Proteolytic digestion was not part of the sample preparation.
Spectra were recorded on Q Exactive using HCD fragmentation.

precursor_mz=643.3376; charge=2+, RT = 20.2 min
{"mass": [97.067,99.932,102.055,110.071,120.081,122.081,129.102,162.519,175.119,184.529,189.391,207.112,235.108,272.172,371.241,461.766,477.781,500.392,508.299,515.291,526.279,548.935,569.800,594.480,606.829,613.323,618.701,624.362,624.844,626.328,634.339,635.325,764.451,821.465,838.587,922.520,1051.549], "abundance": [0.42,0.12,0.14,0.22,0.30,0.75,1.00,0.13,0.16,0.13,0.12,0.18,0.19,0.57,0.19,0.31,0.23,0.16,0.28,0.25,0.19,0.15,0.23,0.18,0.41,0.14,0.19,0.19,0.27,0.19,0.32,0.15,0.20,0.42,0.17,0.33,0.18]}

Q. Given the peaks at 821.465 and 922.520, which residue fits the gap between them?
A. Gap 101.055: threonine (T), residue mass 101.048.

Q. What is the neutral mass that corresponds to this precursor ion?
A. Computed: 1284.661 Da. Method: (m/z − 1.00728) × 2.

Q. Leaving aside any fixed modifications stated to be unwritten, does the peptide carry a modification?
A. None.

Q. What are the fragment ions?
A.
ion	m/z
imm(E)	102.055
imm(H)	110.071
imm(F)	120.081
y1	175.119
a2	207.112
b2	235.108
y2	272.172
y3	371.241
y9++	461.766
y4	508.299
y10++	526.279
y11++	569.800
p-H2O++	634.339
y7	764.451
y8	821.465
y9	922.520
y10	1051.549

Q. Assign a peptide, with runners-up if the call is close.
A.
1. FSETGAGKHVPR | very high, 99%

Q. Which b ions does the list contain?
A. b2.

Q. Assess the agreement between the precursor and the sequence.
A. We calculate m/z 643.3360, so the error is +2.5 ppm.

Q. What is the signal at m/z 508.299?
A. It is y4 at m/z 508.299: the last 4 residues (HVPR), charge 1+.

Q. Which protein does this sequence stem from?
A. Tubulin alpha-1A chain (TUBA1A, Q71U36), residues 53 to 64 (not unique: other genes encoding it, 4).